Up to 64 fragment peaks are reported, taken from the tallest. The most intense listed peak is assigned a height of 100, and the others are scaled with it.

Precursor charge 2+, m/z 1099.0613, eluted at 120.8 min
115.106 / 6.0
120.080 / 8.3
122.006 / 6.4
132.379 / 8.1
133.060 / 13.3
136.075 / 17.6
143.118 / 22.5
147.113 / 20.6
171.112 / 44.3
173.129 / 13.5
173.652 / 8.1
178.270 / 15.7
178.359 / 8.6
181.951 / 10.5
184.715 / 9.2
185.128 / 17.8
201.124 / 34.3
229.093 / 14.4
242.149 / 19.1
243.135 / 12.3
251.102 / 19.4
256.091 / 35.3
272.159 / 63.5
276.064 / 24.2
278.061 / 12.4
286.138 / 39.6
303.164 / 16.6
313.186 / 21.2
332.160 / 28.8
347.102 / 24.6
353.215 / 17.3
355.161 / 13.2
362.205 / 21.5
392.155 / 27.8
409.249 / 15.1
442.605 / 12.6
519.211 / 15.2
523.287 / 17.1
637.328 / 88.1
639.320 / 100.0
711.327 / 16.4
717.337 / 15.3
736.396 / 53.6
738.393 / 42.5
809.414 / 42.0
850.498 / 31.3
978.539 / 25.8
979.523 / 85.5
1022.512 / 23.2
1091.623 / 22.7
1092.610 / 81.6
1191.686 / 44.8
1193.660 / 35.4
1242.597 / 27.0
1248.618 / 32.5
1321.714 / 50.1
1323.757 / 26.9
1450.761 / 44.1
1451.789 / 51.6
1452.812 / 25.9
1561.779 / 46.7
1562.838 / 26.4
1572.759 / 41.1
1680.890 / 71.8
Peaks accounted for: 147.113 y1 +K | 362.205 y4 +AGS | 639.320 y6 +NY | 738.393 y7 +V | 809.414 y8 +A | 1022.512 y10 +NV | 1242.597 y12 +GY | 201.124 b2 +SI | 272.159 b3 +A | 173.129 a2 | 313.186 int(ALQ) | 136.075 imm(Y)
Possible peptides:
1. SIALQLAEEGYNVAVNYAGSK (high, 90%)
Elemental formula: C97H153N25O33
Error: +0.8 ppm
Explained intensity: 23%
Bond coverage: 9 of 20
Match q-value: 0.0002
Source protein: 3-oxoacyl-[acyl-carrier-protein] reductase FabG (fabG, P0A0H9)
Position in protein: 19-39
Residues whose order the peaks leave open: S1-I2, L4-E9, G10-Y11, N12-V13, N16-Y17, A18-S20

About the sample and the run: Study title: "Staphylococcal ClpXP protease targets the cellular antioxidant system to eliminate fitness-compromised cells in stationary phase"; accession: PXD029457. This one is from Staphylococcus aureus. Protease: trypsin. Instrument | Orbitrap Fusion Lumos.